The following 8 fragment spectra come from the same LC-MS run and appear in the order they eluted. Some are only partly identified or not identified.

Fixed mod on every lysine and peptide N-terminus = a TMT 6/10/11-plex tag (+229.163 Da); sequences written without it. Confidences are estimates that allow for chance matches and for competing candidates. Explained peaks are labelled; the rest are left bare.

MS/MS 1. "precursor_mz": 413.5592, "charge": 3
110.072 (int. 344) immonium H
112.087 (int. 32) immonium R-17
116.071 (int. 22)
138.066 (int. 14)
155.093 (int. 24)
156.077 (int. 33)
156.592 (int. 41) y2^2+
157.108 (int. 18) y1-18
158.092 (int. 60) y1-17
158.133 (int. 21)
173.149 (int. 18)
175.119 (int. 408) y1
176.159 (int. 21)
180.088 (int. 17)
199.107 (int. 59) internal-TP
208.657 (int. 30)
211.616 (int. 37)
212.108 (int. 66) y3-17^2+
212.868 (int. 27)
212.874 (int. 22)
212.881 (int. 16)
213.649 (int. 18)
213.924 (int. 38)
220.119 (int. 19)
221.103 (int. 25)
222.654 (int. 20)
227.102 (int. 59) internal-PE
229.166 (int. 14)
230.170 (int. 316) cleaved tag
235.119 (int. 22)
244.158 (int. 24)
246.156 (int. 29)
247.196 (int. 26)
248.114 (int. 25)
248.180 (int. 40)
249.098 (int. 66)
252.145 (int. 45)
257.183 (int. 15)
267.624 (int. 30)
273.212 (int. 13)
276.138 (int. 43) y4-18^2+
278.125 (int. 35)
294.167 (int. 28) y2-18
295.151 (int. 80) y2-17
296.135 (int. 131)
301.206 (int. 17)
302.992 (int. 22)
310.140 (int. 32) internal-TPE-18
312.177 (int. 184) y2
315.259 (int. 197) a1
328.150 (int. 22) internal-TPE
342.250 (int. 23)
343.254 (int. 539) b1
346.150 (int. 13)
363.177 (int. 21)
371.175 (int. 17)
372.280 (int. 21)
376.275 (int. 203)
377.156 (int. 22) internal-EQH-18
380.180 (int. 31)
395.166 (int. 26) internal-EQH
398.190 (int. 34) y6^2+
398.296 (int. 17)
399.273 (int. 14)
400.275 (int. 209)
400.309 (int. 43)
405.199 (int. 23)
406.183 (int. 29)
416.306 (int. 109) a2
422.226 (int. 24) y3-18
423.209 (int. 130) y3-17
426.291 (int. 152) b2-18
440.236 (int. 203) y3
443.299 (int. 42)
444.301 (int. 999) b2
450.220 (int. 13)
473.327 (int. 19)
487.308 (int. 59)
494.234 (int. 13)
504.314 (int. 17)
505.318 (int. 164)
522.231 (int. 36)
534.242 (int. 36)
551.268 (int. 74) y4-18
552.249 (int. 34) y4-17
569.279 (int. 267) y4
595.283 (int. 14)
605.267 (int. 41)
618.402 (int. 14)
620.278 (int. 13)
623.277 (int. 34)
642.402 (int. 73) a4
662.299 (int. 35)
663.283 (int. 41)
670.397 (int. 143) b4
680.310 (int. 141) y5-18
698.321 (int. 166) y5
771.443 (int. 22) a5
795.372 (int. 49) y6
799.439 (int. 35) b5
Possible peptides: {"LTPEEQHR": 0.99}
Calculated mass: 1237.6618 Da; Precursor error: -4.9 ppm

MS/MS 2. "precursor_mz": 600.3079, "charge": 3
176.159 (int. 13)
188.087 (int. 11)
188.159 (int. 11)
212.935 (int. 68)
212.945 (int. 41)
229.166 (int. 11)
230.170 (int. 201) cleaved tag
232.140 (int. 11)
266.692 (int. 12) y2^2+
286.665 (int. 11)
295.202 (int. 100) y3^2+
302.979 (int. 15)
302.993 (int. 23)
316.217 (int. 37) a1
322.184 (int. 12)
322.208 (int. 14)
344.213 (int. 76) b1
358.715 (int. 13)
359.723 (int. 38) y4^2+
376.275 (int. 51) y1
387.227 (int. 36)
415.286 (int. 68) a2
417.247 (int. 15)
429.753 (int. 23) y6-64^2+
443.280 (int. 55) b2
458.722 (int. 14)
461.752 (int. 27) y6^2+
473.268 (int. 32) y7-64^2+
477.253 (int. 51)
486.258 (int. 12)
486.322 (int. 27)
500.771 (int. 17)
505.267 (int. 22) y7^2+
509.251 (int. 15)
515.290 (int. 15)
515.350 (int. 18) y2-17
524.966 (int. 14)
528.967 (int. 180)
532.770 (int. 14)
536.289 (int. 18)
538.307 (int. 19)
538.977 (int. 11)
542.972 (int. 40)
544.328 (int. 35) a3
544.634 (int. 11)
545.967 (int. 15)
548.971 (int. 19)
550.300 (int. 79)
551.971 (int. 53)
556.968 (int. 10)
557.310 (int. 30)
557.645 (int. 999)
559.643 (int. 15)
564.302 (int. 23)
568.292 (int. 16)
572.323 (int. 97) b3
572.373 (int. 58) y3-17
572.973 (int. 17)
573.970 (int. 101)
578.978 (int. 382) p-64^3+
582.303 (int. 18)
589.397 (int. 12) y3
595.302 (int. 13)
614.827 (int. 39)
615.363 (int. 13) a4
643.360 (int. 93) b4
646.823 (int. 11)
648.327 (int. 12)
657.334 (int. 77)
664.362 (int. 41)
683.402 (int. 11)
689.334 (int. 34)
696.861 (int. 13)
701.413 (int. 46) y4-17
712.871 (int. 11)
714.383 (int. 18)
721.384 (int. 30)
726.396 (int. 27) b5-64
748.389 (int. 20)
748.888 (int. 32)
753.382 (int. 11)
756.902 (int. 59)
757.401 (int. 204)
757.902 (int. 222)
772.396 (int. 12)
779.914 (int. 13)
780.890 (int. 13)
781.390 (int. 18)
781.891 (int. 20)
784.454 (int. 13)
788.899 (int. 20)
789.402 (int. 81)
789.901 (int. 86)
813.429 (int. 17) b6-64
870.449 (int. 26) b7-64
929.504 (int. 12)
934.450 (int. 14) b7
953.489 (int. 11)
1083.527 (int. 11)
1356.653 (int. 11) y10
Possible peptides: {"NVEAM[Oxidation]SGM[Oxidation]EGRK": 0.99}
Calculated mass: 1797.9119 Da; Precursor error: -5.6 ppm

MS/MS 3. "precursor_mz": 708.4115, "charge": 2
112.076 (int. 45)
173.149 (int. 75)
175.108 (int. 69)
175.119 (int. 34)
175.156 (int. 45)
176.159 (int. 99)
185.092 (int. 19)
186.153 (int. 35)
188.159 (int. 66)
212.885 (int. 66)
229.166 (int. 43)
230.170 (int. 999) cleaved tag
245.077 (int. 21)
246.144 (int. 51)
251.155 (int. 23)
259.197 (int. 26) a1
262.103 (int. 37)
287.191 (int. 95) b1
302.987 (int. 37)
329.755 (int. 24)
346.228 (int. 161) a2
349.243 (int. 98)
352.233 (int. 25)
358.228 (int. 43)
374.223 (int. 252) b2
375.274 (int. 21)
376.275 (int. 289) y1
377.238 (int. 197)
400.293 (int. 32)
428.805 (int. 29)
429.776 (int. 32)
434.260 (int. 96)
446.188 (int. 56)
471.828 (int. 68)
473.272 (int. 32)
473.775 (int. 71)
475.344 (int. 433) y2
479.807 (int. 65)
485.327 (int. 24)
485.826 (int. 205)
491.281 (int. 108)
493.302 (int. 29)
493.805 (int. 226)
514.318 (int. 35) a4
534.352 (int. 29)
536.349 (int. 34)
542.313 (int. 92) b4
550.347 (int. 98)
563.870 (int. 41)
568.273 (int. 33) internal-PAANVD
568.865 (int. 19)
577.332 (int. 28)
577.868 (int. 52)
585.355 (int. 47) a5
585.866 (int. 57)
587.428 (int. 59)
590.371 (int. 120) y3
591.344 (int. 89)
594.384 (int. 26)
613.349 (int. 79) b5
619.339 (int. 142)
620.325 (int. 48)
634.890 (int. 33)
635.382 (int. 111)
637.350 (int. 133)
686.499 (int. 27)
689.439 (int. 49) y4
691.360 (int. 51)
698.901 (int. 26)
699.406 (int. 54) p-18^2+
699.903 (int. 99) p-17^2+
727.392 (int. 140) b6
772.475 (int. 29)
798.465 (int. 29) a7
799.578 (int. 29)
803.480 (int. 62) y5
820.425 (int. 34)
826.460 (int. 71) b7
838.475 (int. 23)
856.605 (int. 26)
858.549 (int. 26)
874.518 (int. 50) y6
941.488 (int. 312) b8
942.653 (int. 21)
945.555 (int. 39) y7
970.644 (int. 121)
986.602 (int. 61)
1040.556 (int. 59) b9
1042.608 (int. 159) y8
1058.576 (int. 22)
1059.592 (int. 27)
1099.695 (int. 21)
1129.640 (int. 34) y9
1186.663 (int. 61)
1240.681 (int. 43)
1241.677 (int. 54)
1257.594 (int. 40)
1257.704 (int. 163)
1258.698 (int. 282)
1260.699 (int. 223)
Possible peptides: {"GSPAANVDVK": 0.99}
Calculated mass: 1414.8186 Da; Precursor error: -7.1 ppm

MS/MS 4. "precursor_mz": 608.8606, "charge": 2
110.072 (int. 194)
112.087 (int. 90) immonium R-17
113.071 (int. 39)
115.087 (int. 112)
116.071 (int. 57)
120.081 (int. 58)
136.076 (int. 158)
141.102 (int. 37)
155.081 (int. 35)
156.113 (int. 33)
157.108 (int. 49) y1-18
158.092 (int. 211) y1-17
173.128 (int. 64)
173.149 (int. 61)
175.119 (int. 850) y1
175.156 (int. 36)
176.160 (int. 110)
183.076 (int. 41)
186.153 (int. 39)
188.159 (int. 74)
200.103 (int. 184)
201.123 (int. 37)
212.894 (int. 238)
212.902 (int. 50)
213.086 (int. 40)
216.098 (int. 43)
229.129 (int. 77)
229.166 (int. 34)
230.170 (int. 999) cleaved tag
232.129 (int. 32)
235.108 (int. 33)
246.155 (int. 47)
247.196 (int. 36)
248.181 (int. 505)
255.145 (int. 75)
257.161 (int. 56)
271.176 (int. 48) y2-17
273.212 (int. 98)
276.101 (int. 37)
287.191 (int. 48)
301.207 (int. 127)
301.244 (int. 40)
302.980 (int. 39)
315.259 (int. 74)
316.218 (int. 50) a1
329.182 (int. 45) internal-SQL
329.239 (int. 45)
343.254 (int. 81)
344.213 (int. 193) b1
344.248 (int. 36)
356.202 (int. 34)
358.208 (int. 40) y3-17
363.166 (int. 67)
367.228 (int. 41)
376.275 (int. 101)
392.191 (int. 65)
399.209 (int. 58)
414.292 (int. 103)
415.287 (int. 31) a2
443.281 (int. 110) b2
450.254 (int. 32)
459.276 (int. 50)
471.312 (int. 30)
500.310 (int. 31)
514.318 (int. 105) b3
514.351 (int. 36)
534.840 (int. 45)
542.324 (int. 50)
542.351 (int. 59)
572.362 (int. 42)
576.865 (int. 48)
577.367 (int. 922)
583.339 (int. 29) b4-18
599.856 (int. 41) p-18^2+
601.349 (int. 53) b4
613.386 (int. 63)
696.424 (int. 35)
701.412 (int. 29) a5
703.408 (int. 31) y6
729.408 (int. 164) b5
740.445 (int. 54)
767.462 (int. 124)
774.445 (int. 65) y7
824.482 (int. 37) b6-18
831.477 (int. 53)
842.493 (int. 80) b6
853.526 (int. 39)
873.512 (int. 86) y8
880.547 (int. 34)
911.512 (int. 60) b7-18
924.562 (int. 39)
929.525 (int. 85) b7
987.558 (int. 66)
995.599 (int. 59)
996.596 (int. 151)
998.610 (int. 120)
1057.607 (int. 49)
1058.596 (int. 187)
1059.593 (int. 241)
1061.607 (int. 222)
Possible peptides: {"NVASQLSIR": 0.99}
Calculated mass: 1215.7138 Da; Precursor error: -5.9 ppm

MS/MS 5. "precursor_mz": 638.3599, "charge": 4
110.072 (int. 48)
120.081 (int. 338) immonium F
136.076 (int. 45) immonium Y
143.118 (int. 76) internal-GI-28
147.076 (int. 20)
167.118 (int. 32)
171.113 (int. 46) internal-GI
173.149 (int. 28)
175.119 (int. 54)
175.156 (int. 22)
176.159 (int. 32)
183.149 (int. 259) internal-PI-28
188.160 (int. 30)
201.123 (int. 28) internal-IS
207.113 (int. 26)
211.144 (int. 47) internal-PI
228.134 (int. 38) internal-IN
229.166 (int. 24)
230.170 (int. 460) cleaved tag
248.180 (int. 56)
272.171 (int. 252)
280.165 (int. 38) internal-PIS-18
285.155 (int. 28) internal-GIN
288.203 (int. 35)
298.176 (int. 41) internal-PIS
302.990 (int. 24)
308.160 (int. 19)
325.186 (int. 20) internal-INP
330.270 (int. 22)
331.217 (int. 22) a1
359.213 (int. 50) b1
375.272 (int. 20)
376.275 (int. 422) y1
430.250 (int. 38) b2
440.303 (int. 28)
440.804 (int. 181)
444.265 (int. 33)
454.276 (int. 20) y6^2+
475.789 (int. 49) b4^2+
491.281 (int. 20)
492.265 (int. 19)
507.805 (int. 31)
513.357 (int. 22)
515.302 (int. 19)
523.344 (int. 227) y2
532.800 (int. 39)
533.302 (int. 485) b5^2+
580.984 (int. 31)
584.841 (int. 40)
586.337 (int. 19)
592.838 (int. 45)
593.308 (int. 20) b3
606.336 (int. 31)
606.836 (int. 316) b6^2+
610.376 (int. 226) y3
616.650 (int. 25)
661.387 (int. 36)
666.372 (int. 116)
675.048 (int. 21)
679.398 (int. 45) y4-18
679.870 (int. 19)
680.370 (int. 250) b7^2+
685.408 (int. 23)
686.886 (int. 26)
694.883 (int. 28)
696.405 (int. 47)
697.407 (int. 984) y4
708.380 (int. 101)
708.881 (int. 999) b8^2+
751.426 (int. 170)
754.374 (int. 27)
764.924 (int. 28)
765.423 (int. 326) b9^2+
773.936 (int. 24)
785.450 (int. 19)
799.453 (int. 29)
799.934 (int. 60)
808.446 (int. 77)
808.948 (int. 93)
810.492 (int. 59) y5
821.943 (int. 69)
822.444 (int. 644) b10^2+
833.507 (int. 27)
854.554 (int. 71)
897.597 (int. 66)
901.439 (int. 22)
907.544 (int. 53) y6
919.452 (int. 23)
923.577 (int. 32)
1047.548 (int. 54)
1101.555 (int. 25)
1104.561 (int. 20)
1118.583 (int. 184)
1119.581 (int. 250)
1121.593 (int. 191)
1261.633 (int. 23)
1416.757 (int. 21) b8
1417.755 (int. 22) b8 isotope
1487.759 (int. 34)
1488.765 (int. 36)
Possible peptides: {"EAYKDFFGINPISSFK": 0.99}
Calculated mass: 2549.4138 Da; Precursor error: -1.3 ppm

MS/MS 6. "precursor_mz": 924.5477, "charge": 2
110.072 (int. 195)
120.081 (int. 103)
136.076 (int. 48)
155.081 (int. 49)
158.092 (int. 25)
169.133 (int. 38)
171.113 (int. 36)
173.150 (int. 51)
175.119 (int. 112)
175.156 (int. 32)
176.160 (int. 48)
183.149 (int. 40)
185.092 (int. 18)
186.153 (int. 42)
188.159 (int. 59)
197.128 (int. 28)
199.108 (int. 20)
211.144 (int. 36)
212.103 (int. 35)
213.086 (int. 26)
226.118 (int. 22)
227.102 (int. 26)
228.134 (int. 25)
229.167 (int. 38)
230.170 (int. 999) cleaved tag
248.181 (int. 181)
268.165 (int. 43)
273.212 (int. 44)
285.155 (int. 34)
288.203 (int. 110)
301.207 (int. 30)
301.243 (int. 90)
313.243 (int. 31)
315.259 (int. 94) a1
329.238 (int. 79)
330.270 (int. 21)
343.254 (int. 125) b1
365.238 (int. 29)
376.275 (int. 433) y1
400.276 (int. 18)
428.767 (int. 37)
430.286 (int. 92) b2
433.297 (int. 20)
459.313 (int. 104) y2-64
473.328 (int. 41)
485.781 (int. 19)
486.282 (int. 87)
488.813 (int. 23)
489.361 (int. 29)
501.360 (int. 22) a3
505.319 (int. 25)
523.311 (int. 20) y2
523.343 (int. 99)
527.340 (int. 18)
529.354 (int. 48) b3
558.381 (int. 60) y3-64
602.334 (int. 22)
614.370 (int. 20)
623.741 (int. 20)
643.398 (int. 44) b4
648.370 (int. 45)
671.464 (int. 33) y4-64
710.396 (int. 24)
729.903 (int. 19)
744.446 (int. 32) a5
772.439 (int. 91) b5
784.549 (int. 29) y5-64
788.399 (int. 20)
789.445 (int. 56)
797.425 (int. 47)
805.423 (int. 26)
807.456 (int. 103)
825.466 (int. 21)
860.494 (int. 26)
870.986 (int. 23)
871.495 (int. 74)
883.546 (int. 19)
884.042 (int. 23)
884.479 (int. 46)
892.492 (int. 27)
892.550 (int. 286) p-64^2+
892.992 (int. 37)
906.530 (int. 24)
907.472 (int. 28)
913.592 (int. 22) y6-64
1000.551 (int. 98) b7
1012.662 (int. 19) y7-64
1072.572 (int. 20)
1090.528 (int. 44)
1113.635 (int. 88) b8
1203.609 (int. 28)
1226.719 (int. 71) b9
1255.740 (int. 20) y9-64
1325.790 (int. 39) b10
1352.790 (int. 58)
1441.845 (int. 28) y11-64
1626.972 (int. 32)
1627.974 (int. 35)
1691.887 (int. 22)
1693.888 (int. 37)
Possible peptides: {"ISVNEVELLVM[Oxidation]K": 0.99}
Calculated mass: 1847.0844 Da; Precursor error: -1.9 ppm

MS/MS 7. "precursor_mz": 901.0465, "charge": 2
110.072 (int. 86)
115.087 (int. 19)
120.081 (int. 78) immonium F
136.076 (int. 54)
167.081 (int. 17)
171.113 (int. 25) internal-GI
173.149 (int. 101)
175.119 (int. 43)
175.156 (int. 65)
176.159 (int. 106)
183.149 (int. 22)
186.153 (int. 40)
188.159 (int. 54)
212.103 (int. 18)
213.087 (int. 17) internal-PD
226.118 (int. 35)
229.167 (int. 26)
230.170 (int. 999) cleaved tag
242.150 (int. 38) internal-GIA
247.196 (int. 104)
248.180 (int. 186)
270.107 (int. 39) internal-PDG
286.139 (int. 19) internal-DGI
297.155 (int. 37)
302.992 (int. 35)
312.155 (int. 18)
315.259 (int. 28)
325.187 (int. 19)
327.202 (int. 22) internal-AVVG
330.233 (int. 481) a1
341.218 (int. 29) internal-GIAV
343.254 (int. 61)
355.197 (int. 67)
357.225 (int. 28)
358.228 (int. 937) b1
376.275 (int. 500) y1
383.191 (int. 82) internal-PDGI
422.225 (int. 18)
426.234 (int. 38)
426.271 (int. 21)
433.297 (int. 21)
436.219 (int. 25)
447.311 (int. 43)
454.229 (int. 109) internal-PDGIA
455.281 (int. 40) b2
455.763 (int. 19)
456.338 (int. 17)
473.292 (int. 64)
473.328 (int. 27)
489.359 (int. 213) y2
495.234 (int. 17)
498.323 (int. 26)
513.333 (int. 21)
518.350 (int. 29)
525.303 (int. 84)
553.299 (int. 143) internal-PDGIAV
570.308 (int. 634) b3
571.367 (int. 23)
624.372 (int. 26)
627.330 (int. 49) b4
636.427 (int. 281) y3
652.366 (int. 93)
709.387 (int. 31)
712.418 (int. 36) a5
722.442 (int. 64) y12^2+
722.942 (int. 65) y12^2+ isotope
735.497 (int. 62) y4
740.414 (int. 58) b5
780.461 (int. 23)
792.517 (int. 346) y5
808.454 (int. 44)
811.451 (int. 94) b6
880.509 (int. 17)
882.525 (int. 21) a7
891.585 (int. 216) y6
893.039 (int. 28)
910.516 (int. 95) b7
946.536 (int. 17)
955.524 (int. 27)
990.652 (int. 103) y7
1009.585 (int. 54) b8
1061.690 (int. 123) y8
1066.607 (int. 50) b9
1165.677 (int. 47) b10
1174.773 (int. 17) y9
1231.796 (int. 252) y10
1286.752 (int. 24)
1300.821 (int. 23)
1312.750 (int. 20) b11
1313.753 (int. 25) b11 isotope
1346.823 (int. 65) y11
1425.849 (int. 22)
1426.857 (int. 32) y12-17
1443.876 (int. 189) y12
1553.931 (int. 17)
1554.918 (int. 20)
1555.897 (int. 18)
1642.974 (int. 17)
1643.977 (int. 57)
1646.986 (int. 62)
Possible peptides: {"QPDGIAVVGVFLK": 0.50, "QPDGLAVVGVFLK": 0.50}

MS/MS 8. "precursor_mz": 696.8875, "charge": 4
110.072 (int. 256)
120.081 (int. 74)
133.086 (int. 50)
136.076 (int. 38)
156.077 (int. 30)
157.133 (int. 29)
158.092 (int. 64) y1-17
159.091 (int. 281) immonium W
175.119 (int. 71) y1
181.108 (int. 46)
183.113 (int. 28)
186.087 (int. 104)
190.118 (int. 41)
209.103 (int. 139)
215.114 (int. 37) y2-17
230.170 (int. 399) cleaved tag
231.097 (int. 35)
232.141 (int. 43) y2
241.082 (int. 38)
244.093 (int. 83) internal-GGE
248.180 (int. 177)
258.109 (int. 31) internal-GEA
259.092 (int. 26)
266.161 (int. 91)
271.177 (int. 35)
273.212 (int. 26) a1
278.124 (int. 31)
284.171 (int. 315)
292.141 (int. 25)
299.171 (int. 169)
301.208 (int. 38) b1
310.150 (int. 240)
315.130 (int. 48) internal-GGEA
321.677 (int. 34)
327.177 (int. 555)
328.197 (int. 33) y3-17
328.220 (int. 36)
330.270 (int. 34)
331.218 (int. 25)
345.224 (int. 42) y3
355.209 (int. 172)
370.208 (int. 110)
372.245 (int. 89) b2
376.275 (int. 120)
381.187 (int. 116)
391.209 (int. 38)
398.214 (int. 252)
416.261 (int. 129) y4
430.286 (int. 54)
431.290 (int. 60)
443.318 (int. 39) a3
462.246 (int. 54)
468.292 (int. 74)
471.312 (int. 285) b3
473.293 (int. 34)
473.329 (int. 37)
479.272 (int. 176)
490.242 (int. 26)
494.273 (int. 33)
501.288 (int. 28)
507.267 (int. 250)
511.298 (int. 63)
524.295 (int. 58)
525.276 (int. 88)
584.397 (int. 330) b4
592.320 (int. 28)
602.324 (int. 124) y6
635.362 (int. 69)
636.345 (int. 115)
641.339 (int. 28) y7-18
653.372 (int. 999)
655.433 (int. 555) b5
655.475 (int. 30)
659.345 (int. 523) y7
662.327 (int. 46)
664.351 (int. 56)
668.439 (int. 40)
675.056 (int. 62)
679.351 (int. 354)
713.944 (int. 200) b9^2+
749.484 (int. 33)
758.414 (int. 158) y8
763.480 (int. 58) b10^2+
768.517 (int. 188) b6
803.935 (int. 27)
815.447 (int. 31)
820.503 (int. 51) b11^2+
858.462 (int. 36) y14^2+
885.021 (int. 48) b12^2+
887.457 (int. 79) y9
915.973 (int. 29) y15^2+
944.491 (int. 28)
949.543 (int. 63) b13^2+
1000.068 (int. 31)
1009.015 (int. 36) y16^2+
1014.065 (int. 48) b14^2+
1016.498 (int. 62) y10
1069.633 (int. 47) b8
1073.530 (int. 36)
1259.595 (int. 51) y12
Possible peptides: {"AAVLALWDKVNEEEVGGEALGR": 0.99}
Calculated mass: 2783.5223 Da; Precursor error: -0.5 ppm

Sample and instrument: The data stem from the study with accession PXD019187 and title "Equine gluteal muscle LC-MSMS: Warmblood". The sample derives from Equus caballus. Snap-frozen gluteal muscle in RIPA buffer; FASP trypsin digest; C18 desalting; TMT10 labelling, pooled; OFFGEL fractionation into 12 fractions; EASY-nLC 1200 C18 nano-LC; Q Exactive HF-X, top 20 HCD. Sample details: strain: Warmblood; material: gluteus medius muscle; mixed groups: myofibrillar myopathy and control horses in one TMT10 set; extract: RIPA buffer protein extract, tryptic peptides. The protein sample was treated with trypsin for digestion.